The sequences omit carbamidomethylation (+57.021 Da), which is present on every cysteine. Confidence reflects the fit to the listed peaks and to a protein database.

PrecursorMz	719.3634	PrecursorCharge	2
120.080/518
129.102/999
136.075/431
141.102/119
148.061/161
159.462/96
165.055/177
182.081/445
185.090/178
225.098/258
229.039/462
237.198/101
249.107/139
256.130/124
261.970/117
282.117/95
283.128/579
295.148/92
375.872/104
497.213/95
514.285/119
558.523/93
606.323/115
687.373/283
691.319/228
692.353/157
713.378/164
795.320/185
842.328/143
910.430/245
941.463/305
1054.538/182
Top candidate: KQDLDINNITTY
Probability: 90%
Error: -1.7 ppm | Bonds covered: 5 of 11 | From protein: Calbindin (CALB1, P05937) | Position in protein: 223-234 | Protein's organism: Homo sapiens
Fragment matches: 136.075 [imm. Y] | 182.081 [y1+] | 283.128 [y2+] | 713.378 [b6+] | 941.463 [b8+] | 1054.538 [b9+]

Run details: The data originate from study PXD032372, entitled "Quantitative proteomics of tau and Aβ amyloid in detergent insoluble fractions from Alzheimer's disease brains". Material from Homo sapiens was analysed. The sample: material: frontal cortex; clinical group: Alzheimer's disease. Proteins were cut into peptides with Lys-N. Mass spectrometer Orbitrap Eclipse, fragmentation HCD.